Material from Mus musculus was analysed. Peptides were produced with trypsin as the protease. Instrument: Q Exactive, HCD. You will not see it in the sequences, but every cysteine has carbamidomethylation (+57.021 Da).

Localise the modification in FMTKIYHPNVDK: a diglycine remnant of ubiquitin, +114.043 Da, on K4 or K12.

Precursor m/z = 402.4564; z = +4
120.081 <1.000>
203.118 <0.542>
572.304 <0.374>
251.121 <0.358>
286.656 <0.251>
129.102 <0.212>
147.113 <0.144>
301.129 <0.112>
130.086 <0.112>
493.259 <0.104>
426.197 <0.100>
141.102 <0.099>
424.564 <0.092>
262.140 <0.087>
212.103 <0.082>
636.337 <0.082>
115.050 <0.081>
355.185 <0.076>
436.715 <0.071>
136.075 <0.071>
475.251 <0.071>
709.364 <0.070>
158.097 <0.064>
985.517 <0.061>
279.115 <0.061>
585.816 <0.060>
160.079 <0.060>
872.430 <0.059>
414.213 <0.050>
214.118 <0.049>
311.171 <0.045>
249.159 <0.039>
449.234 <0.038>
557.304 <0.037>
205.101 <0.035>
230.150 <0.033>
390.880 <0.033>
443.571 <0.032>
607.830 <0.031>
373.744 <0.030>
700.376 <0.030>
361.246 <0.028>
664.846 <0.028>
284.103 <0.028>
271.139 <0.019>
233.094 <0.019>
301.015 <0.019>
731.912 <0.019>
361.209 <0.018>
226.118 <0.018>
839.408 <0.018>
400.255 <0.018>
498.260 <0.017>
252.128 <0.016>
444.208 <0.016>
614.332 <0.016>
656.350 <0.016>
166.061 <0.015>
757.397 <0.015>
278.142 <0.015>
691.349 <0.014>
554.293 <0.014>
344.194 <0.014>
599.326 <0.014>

The peptide is FMTK(gg)IYHPNVDK, with the modification on K4. Supporting ion data: y1 at 147.113, y5²⁺ at 286.656 and y5 at 572.304. Fit: K4, not K12.

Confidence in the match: 0.99
Assigned peaks: 147.113 y1, 262.140 y2, 361.209 y3, 475.251 y4, 572.304 y5, 286.656 y5²⁺, 709.364 y6, 355.185 y6²⁺, 872.430 y7, 436.715 y7²⁺, 985.517 y8, 493.259 y8²⁺, 614.332 y9²⁺, 664.846 y10²⁺, 443.571 y10³⁺, 279.115 b2, 449.234 b10³⁺, 129.102 y1-H2O, 130.086 y1-NH3, 554.293 y5-H2O, 278.142 y5-NH3²⁺, 691.349 y6-H2O, 656.350 y10-NH3²⁺, 251.121 a2, 205.101 internal MT-CO, 212.103 internal PN, 214.118 internal NV, 233.094 internal MT, 301.129 internal YH, 311.171 internal PNV, 344.194 internal TK(gg), 414.213 internal IYH, 426.197 internal PNVD, 120.081 imm. F, 136.075 imm. Y